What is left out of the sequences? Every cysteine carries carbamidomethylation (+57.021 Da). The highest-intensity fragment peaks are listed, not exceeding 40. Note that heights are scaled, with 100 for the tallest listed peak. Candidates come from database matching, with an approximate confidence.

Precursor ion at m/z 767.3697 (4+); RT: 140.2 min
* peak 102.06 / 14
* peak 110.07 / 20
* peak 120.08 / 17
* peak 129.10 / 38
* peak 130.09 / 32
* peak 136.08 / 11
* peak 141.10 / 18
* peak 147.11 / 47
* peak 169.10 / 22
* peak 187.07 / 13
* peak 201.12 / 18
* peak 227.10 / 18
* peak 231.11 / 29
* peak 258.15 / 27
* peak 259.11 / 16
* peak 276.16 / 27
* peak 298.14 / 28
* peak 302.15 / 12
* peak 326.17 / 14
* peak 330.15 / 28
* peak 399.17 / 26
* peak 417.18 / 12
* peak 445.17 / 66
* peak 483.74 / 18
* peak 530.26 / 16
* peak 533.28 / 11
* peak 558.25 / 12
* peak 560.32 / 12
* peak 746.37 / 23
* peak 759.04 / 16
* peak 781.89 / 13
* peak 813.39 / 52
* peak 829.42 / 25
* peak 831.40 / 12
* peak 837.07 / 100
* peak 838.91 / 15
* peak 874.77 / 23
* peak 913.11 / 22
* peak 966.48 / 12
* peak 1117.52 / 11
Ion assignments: 147.11: y1, 276.16: y2, 759.04: y18 3+, 813.39: y19 3+, 837.07: y20 3+, 874.77: y21 3+, 913.11: y22 3+, 259.11: b2, 330.15: b3, 445.17: b4, 129.10: y1-H2O, 130.09: y1-NH3, 258.15: y2-H2O, 231.11: a2, 302.15: a3, 417.18: a4, 187.07: AD internal, 102.06: imm. E, 110.07: imm. H, 120.08: imm. F, 136.08: imm. Y
Peptide call: (pyro)-QFADIAYNYRHGQPIPRVEYMEEEK (confidence 90%)
Modified residues: cyclisation to pyroglutamate on the N-terminus
Formula: C138H200N36O42S
Precursor error: +5.1 ppm
Matched intensity: 66%
Backbone bonds with an ion: 8 of 24
Protein: Phenylalanine-4-hydroxylase (PAH, P00439)
Organism: Homo sapiens

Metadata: Sampled organism(s): Homo sapiens. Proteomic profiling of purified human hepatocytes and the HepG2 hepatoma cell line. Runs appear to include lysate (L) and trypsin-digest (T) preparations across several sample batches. Recorded for this sample: method: Q Exactive, LC-MS/MS. Cleavage enzyme: trypsin. Fragmented using HCD.